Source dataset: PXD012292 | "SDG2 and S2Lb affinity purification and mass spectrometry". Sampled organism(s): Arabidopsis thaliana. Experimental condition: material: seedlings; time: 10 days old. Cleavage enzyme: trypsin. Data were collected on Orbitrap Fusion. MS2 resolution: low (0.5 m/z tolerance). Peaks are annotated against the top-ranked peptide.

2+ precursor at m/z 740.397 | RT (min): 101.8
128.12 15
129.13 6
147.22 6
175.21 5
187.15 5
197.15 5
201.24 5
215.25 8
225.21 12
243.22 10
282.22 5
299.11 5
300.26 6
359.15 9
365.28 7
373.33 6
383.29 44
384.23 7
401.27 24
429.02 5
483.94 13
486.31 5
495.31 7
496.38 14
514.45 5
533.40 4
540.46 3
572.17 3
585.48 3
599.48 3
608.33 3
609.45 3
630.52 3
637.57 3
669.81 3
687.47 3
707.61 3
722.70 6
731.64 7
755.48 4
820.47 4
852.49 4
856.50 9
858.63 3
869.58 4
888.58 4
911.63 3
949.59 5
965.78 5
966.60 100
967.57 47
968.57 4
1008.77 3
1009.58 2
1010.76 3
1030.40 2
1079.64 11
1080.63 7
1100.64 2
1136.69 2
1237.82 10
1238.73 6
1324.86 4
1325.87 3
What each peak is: 147.22 [y1 +K] | 495.31 [y4 +SNF] | 608.33 [y5 +L] | 755.48 [y6 +F] | 869.58 [y7 +N] | 966.60 [y8 +P] | 483.94 [y8++] | 1079.64 [y9 +I] | 540.46 [y9++] | 1237.82 [y11 +GT] | 1324.86 [y12 +S] | 243.22 [b2 +[+42.0106]-LS] | 300.26 [b3 +G] | 401.27 [b4 +T] | 514.45 [b5 +I] | 852.49 [y7-NH3] | 949.59 [y8-NH3] | 225.21 [b2-H2O] | 282.22 [b3-H2O] | 383.29 [b4-H2O] | 496.38 [b5-H2O] | 128.12 [a1] | 215.25 [a2] | 373.33 [a4] | 486.31 [a5] | 731.64 [p-H2O++] | 967.57 [y8 isotope] | 1080.63 [y9 isotope] | 1238.73 [y11 isotope] | 1325.87 [y12 isotope]
Best candidate: [+42.0106]-LSGTIPNFLSNFK (very likely, 85%)
Monoisotopic mass: 1478.7769 Da
Intensity explained: 74%